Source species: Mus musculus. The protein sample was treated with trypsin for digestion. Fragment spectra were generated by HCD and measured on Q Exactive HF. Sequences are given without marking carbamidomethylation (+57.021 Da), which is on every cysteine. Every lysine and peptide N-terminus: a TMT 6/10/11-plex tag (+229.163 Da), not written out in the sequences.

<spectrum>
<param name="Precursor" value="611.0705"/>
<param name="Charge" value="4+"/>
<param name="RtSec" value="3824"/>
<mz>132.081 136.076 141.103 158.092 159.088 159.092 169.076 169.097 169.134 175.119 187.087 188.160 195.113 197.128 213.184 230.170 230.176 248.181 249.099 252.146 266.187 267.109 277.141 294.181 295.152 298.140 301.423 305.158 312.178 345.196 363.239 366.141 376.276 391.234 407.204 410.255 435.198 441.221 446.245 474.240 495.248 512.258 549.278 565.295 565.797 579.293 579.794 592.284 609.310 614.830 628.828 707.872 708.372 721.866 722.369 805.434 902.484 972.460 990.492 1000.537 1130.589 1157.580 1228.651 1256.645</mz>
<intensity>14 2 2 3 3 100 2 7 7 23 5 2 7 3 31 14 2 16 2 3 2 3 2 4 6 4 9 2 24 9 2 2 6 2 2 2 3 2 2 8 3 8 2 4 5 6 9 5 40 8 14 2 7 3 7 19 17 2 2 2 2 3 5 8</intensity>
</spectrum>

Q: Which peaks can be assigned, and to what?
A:
| m/z | ion |
|---|---|
| 175.119 | y1 |
| 312.178 | y2 |
| 441.221 | y3 |
| 512.258 | y4 |
| 609.310 | y5 |
| 305.158 | y5++ |
| 805.434 | y7 |
| 902.484 | y8 |
| 345.196 | b1 |
| 474.240 | b2 |
| 495.248 | b6++ |
| 1157.580 | b8 |
| 579.293 | b8++ |
| 1256.645 | b9 |
| 628.828 | b9++ |
| 721.866 | b10++ |
| 158.092 | y1-NH3 |
| 295.152 | y2-NH3 |
| 592.284 | y5-NH3 |
| 972.460 | b6-NH3 |
| 446.245 | a2 |
| 1228.651 | a9 |
| 141.103 | PA-CO internal |
| 169.097 | PA internal |
| 169.134 | PV-CO internal |
| 195.113 | PP internal |
| 197.128 | PV internal |
| 249.099 | EH-H2O internal |
| 267.109 | EH internal |
| 294.181 | PPV internal |
| 298.140 | PAE internal |
| 391.234 | PPPV internal |
| 435.198 | PAEH internal |
| 159.092 | immonium W |
| 230.170 | cleaved tag |

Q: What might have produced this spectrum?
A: {"DEPFRDPAVWPPPVPAEHR": "near certain, 99%"}

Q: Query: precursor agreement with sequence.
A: The deviation from the calculated m/z of 611.0695 is +1.6 ppm.

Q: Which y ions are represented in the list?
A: y1, y2, y3, y4, y5, y7 and y8.

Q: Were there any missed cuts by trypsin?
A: 1 (after R5).

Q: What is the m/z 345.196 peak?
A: m/z 345.196 is labelled b1, which refers to the first residue (D), charge 1+.